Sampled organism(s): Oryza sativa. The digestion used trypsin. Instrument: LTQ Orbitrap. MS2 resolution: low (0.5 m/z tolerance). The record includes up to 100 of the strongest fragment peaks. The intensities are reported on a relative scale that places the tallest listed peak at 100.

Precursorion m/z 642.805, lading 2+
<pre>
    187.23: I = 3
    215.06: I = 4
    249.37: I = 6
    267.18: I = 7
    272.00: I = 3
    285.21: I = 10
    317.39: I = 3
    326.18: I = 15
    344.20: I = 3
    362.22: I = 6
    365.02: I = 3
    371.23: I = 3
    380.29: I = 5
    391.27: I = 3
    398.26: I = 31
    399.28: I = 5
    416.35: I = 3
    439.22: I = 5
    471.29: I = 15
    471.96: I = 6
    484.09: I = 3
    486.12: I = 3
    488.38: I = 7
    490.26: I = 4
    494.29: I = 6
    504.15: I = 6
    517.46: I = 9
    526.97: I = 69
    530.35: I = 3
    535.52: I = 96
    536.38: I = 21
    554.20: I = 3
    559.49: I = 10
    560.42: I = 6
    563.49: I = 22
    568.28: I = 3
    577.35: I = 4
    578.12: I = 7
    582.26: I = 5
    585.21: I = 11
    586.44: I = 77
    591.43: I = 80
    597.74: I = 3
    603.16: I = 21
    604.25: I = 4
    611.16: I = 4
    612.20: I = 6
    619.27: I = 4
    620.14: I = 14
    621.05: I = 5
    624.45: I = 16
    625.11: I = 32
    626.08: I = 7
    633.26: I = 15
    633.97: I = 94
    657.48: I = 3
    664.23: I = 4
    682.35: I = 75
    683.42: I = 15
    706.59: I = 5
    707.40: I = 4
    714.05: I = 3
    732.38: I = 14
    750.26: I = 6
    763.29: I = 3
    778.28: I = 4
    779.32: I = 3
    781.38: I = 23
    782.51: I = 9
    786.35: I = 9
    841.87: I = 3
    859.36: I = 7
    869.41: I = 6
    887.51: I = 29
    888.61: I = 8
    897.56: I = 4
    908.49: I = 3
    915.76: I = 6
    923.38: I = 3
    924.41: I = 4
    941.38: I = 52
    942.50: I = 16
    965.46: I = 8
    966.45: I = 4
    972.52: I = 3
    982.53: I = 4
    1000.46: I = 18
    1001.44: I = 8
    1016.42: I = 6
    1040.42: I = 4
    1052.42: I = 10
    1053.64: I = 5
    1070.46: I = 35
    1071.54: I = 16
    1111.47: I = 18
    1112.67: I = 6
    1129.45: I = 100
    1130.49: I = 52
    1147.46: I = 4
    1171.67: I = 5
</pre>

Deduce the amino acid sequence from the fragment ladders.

The precursor appears at m/z 642.805 with charge 2+; its neutral mass is 1283.595 Da.

We read the y series from the C-terminus, starting from water plus a proton (19.018):
y2 285.21: +266.19 = a gap, perhaps E + H
y3 398.26: +113.05 = L/I
y5 682.35: +284.09 = a gap, perhaps F + H, or H + M(+15.99), or K/Q + R
y6 781.38: +99.03 = V
y7 941.38: +160.00 = C(+57.02)
y8 1070.46: +129.08 = E
The whole peptide (MH+) lies 214.14 above the last y ion, matching a gap, perhaps D + V, or L/I + T

In the b series, reading runs from the N-terminus and begins at a proton (1.007):
b2 215.06: +214.05 = a gap, perhaps D + V, or L/I + T
b3 344.20: +129.14 = E
b4 504.15: +159.95 = C(+57.02)
b5 603.16: +99.01 = V
b6 750.26: +147.10 = F
b7 887.51: +137.25 = H
b8 1000.46: +112.95 = L/I
b9 1129.45: +128.99 = E
What is left from the last b ion to MH+ less water: 137.14 = H

From these steps alone: (214.05 Da)EC(cam)VFHLEH. L = Leu or Ile.

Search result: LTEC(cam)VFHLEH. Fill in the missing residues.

Gap 214.05 -> LT (214.132)
Its calculated mass is 1283.597 Da, and the precursor gives 1283.595.

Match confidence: confident
Explained peaks: a2 at 187.23, b2 at 215.06, y2-H2O at 267.18, y2 at 285.21, b3-H2O at 326.18, b3 at 344.20, y3 at 398.26, y3 M+1 at 399.28, y7^2+ at 471.29, b4-H2O at 486.12, b4 at 504.15, b5-H2O at 585.21, y9^2+ at 586.44, b5 at 603.16, b5 M+1 at 604.25, prec-H2O^2+ at 633.97, y5-H2O at 664.23, y5 at 682.35, y5 M+1 at 683.42, b6-H2O at 732.38, b6 at 750.26, y6-H2O at 763.29, y6 at 781.38, y6 M+1 at 782.51, a7 at 859.36, b7-H2O at 869.41, b7 at 887.51, b7 M+1 at 888.61, y7-H2O at 923.38, y7 at 941.38, y7 M+1 at 942.50, a8 at 972.52, b8-H2O at 982.53, b8 at 1000.46, b8 M+1 at 1001.44, y8-H2O at 1052.42, y8 at 1070.46, y8 M+1 at 1071.54, b9-H2O at 1111.47, b9-H2O M+1 at 1112.67, b9 at 1129.45, b9 M+1 at 1130.49